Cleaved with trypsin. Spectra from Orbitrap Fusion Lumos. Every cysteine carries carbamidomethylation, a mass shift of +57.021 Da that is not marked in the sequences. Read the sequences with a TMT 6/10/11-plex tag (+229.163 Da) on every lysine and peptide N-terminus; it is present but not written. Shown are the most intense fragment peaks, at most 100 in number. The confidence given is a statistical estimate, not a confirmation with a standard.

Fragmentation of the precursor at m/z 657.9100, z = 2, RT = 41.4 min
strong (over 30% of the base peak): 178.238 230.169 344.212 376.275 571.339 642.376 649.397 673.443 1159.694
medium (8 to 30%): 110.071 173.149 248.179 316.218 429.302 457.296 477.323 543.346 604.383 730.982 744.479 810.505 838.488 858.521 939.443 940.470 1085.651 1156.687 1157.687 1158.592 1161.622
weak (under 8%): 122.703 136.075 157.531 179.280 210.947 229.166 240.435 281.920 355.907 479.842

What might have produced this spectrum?
* NLNAPVTK	0.99

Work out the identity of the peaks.
230.169  tag ion
673.443  y4
376.275  y1
649.397  precursor-NH3++
344.212  b1
571.339  b3
642.376  b4
477.323  y2
858.521  y6
744.479  y5
457.296  b2
543.346  a3
429.302  a2
316.218  a1

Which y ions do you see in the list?
y1, y2, y4, y5 and y6.